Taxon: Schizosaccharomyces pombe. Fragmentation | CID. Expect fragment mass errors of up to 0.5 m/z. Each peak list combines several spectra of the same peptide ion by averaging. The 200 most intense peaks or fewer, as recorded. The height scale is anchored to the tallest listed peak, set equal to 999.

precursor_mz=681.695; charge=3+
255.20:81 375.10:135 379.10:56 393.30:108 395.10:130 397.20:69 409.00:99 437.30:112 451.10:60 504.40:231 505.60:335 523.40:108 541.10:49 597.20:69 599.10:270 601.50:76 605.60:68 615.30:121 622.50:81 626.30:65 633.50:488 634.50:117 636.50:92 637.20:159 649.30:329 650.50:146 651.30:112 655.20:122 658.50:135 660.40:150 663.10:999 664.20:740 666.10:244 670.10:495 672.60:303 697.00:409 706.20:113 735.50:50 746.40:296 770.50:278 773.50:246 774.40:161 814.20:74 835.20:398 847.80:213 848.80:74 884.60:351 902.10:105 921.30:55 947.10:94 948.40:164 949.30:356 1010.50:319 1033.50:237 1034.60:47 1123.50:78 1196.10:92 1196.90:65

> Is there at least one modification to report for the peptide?
Yes. To report: oxidation on M2.

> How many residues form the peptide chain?
Peptide length = 17 residues.

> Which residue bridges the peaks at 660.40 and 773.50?
They sit 113.10 apart, and that matches leucine or isoleucine (L/I) (residue mass 113.08).

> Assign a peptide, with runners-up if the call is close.
LM(ox)TLGQLFLYTLEEVEK
Probability correct: 0.99

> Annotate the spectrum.
- y3, 375.10
- y4, 504.40
- y8^2+, 505.60
- b10^2+, 599.10
- y5-18, 615.30
- y5, 633.50
- y5 isotope, 634.50
- b11^2+, 649.30
- b6, 660.40
- b12-18^2+, 697.00
- b12^2+, 706.20
- y6, 746.40
- b13^2+, 770.50
- b7, 773.50
- b14^2+, 835.20
- b15^2+, 884.60
- b16^2+, 949.30
- y8, 1010.50
- b9, 1033.50
- b9 isotope, 1034.60
- y9, 1123.50

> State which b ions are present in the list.
b6, b7, b9, b10, b11, b12, b13, b14, b15 and b16.

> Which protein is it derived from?
Sister chromatid cohesion protein pds5 (pds5, Q9HFF5), residues 760 to 776.

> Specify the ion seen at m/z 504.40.
The ion observed at m/z 504.40 is y4. It represents the last 4 residues (EVEK), charge 1+.

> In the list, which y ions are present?
y3, y4, y5, y6, y8 and y9.